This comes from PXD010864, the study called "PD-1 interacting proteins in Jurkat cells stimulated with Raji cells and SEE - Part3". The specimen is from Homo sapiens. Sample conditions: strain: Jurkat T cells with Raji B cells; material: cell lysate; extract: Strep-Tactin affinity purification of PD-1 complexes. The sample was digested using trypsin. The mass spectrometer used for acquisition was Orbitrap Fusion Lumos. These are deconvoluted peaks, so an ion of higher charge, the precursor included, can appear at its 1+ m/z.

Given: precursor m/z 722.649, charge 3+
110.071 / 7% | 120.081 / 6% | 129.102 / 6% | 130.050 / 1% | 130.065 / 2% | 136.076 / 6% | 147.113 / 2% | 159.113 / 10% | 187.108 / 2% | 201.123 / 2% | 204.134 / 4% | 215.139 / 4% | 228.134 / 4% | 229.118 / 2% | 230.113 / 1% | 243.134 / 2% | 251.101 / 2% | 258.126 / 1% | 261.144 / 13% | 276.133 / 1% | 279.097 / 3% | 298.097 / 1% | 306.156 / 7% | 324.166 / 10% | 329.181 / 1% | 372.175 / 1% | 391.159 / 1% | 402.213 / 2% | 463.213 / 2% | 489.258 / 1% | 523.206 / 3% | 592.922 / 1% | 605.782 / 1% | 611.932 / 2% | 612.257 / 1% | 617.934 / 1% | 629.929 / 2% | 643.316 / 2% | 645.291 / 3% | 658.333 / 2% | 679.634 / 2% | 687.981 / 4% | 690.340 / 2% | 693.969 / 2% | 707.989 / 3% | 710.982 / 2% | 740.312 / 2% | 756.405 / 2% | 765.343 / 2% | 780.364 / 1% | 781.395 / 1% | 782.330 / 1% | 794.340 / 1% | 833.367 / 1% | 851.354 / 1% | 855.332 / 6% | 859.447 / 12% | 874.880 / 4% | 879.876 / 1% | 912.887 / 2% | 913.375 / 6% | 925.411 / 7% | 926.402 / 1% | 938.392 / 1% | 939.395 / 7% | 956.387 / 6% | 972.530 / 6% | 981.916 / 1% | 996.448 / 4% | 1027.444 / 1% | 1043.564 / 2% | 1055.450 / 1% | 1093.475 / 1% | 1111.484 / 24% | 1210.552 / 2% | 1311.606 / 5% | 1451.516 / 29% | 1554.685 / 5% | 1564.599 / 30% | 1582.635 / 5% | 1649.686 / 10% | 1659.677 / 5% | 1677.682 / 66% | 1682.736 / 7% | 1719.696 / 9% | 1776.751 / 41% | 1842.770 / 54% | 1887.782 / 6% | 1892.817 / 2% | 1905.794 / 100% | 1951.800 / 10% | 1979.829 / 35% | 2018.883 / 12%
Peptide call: SVHC[Carbamidomethyl]QAGDTVGEGDLLVELE + a calcium ion in place of two protons (+37.947 Da) (site open)
P(correct): 90%
Precursor neutral mass: 2164.925 Da
Fragment matches: Imm-H at 110.071, y1-H2O at 130.050, a2 at 159.113, b2 at 187.108, internal TV at 201.123, internal VE at 229.118, y2-H2O at 243.134, y2 at 261.144, internal HC[Carbamidomethyl] at 298.097, b3-H2O at 306.156, b3 at 324.166, y3-H2O at 372.175, y4 at 489.258, b5 at 612.257, b7 at 740.312, b8 at 855.332, b17-H2O++ at 879.876, y8 at 925.411, b9 at 956.387, b10 at 1055.450, y10-H2O at 1093.475, y10 at 1111.484, y11 at 1210.552, y12 at 1311.606, b14 at 1451.516, y15 at 1554.685, b15 at 1564.599, a16 at 1649.686, b16-H2O at 1659.677, b16 at 1677.682, y16 at 1682.736, b17 at 1776.751, y17 at 1842.770, b18-H2O at 1887.782, b18 at 1905.794, y18 at 1979.829, b19 at 2018.883